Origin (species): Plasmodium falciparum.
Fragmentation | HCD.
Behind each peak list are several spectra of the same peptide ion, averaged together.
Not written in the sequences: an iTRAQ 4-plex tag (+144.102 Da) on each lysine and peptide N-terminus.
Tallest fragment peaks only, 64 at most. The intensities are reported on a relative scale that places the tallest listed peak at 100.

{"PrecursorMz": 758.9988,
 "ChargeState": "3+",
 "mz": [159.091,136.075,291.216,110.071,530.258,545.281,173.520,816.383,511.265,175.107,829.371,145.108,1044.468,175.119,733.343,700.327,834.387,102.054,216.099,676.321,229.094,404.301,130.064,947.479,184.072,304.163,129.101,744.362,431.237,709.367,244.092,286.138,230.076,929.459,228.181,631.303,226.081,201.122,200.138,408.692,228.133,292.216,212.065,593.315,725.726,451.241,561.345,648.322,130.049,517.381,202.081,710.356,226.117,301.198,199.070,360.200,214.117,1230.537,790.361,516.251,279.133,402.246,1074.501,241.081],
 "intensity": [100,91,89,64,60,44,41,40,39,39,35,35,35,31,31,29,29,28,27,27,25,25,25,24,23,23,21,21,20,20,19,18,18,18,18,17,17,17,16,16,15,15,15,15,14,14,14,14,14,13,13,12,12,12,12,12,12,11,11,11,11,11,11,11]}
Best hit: SQAGGMGTLWSQES(+79.97)TPEER
How sure: 75%
Lower-ranked matches: SQAGGMGTLWSQEST(+79.97)PEER - 20%
Interpreted peaks, assuming the first: 159.091 -> Imm-W; 530.258 -> y4; 545.281 -> b5; 816.383 -> b8-H2O; 829.371 -> y7-H3PO4; 145.108 -> tag ion; 1044.468 -> y9-H3PO4; 175.119 -> y1; 733.343 -> b7; 700.327 -> y6-H3PO4; 834.387 -> b8; 102.054 -> Imm-E; 676.321 -> b6; 947.479 -> b9; 304.163 -> y2; 431.237 -> b3; 929.459 -> b9-H2O; 631.303 -> y5; 648.322 -> a6; 360.200 -> b2; 1230.537 -> y10-H3PO4